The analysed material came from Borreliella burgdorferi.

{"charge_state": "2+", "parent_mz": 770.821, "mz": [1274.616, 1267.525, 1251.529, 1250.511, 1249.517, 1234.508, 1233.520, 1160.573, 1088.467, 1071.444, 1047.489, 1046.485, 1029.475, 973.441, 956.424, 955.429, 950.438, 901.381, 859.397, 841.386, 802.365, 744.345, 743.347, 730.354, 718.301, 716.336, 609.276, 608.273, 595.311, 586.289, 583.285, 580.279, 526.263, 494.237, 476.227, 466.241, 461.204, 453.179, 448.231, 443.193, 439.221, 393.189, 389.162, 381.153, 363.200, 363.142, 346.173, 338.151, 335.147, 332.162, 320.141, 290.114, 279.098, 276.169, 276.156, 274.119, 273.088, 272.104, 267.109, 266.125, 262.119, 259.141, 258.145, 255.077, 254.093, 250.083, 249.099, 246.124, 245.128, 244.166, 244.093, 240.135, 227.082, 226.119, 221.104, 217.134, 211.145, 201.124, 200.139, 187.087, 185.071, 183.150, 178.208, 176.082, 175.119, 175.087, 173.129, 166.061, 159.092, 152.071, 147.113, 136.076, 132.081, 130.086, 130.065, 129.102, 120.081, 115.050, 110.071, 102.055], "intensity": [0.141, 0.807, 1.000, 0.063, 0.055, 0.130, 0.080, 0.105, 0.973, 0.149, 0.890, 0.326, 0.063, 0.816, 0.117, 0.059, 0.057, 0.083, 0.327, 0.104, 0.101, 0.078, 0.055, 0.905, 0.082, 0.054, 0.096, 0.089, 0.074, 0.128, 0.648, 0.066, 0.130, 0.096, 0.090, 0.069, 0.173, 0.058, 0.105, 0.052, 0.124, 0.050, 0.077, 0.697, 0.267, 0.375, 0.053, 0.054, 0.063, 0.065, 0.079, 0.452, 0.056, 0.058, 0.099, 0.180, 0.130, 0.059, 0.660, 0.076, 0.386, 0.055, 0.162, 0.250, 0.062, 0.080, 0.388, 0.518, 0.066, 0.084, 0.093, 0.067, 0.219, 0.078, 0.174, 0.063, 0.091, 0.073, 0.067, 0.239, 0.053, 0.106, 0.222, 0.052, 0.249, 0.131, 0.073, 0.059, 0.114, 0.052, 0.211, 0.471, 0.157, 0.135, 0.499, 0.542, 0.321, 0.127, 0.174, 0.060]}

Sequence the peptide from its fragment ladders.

The 2+ precursor ion, m/z 770.821, has neutral mass 1539.627 Da.

Starting from water plus a proton (19.018), the y series reads from the C-terminus:
y1 175.119: +156.101 = R
y2 276.169: +101.050 = T
y3 363.200: +87.031 = S
y4 526.263: +163.063 = Y
y5 583.285: +57.022 = G
y6 730.354: +147.069 = F
y7 859.397: +129.043 = E
y8 973.441: +114.044 = N
y9 1088.467: +115.026 = D
y10 1251.529: +163.062 = Y
The whole peptide (MH+) lies 289.11 above the last y ion, matching a gap (residues unknown)

The b series is read from the N-terminus and starts from a proton (1.007):
b? 290.114: +289.107 = a gap (residues unknown)
b? 453.179: +163.065 = Y

So far the sequence reads [289.107 Da]YDNEFGYSTR, with masses in place of the unread parts.

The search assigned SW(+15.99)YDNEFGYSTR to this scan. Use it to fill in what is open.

Gap 289.107 -> SW(+15.99) (289.106)
Its calculated mass is 1539.627 Da, and the precursor gives 1539.627.

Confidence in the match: almost certain
Annotated peaks:
175.119: y1
276.169: y2
363.200: y3
526.263: y4
583.285: y5
730.354: y6
859.397: y7
973.441: y8
1088.467: y9
1251.529: y10
290.114: b2
453.179: b3
259.141: y2-NH3
346.173: y3-NH3
841.386: y7-H2O
955.429: y8-H2O
1071.444: y9-NH3
1233.520: y10-H2O
1234.508: y10-NH3
718.301: y11-H2O 2+
272.104: b2-H2O
262.119: a2
102.055: imm E
120.081: imm F
136.076: imm Y
159.092: imm W